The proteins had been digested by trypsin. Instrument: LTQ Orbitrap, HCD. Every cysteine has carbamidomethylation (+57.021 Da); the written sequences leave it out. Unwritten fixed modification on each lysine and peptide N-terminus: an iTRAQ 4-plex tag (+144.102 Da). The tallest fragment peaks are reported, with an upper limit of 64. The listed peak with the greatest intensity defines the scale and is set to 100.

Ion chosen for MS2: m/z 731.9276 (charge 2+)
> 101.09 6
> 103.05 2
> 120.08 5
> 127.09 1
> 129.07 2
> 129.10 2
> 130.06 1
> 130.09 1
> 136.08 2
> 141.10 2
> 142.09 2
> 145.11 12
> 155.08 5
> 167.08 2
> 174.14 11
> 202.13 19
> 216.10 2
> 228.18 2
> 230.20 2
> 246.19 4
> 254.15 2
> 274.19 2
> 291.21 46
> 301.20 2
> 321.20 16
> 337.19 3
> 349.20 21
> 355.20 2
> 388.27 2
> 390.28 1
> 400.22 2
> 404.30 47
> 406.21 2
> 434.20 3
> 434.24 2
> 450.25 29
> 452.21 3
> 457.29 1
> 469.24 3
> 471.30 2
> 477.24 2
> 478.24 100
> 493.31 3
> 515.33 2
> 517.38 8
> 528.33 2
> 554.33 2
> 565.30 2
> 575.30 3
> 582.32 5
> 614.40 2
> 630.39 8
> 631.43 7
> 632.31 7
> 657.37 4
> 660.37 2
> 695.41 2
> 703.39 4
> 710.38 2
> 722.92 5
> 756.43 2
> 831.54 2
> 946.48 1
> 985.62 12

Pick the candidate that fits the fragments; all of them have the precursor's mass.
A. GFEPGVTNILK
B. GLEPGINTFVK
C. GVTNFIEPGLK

A - GFEPGVTNILK. A count of matched b and y ions gives 13 for A, 3 for B and 4 for C.

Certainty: 0.99
Matched peaks:
mz,ion
120.08,immonium F
127.09,int. PG-28
145.11,intact tag
155.08,int. PG
174.14,a1
202.13,b1
216.10,int. TN
254.15,int. PGV
274.19,y1-17
291.21,y1
321.20,a2
349.20,b2
355.20,int. PGVT
404.30,y2
450.25,a3
469.24,int. PGVTN
478.24,b3
493.31,y8(2+)
517.38,y3
575.30,b4
582.32,int. PGVTNI
614.40,y4-17
631.43,y4
632.31,b5
722.92,prec-18(2+)
831.54,y6
946.48,b8
985.62,y8